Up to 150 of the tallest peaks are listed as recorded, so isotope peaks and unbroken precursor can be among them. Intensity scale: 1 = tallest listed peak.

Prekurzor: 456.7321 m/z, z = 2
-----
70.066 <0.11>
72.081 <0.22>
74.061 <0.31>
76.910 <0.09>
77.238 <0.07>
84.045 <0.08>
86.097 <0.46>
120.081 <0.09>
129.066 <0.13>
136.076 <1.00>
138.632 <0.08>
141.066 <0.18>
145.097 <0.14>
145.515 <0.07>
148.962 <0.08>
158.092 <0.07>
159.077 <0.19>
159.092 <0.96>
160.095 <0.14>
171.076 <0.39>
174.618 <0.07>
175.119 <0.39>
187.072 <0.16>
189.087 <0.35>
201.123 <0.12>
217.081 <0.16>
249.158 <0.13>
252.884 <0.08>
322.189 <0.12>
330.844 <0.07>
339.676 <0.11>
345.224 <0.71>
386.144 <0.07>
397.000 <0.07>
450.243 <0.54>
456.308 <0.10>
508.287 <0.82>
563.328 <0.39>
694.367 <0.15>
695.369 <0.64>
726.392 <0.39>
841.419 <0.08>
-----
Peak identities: 175.119 y1, 322.189 y2, 450.243 y3, 563.328 y4, 726.392 y5, 841.419 y6, 187.072 b2, 158.092 y1-17, 159.077 a2, 84.045 Imm-Q-17, 86.097 Imm-L/I, 120.081 Imm-F, 136.076 Imm-Y
Proposed peptides: {"ADYLQFR": "confident, 99%"}
Elemental formula: C42H61N11O12
Monoisotopic mass: 911.4501 Da
Precursor error: -0.5 ppm
Explained intensity: 37%
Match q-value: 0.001

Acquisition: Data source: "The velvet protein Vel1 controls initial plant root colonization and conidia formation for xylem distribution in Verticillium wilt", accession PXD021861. Sample from Verticillium dahliae JR2. Conditions of this sample: strain: JR2; material: mycelium; medium: potato dextrose medium; time: 72 h growth; extract: GFP-Trap affinity pull-down. Enzyme used for proteolysis: trypsin. The measurements were made on Q Exactive HF. Fragment m/z values are singly charged equivalents where a charge could be assigned, and as recorded otherwise.